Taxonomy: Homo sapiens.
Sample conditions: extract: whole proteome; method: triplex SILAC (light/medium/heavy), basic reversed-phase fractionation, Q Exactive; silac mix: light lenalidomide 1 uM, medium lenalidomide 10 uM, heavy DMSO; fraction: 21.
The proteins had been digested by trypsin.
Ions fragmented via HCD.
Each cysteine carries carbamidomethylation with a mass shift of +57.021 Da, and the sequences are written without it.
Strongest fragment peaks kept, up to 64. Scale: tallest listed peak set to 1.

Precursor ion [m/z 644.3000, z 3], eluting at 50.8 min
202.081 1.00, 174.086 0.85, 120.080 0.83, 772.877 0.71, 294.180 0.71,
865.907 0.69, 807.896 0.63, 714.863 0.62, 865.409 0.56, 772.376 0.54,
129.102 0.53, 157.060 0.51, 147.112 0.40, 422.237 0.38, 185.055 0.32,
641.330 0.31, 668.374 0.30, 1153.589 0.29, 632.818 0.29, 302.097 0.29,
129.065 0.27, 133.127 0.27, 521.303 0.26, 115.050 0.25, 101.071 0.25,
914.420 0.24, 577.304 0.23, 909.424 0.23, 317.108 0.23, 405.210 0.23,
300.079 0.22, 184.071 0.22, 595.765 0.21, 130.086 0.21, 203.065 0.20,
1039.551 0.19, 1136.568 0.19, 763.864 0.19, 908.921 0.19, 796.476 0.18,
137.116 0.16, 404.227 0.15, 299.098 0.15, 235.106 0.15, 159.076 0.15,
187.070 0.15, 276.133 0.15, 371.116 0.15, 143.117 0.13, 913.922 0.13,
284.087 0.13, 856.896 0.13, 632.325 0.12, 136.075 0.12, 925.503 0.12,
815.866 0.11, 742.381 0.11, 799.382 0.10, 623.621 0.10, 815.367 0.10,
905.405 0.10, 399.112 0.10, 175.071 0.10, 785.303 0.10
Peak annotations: 101.071 is imm(Q) | 120.080 is imm(F) | 129.102 is y1-H2O | 130.086 is y1-NH3 | 147.112 is y1 | 159.076 is DA-CO internal | 174.086 is a2 | 175.071 is SD-CO internal | 184.071 is b2-H2O | 185.055 is b2-NH3 | 187.070 is DA internal | 202.081 is b2 | 203.065 is SD internal | 276.133 is FQ internal | 294.180 is y2 | 299.098 is b3-H2O | 300.079 is b3-NH3 | 302.097 is DAD internal | 317.108 is b3 | 371.116 is b4-NH3 | 404.227 is y3-H2O | 405.210 is y3-NH3 | 422.237 is y3 | 521.303 is y4 | 577.304 is y9(2+) | 632.325 is y10-H2O(2+) | 632.818 is y10-NH3(2+) | 641.330 is y10(2+) | 668.374 is y5 | 714.863 is y11(2+) | 763.864 is y12-NH3(2+) | 772.376 is y12(2+) | 772.877 is y12(2+) iso1 | 799.382 is y13-NH3(2+) | 807.896 is y13(2+) | 856.896 is y14-NH3(2+) | 865.409 is y14(2+) | 865.907 is y14(2+) iso1 | 908.921 is y15(2+) | 909.424 is y15(2+) iso1 | 925.503 is y7 | 1039.551 is y8 | 1136.568 is y9-NH3 | 1153.589 is y9
Call: NSDADFQNNEKFVQFK
Assignment confidence: confident
Modifications: none
Precursor error: -3.9 ppm
Protein: E3 SUMO-protein ligase NSE2 (NSMCE2, Q96MF7)
Measured neutral mass: 1929.878 Da
Order taken from the database: E10-K11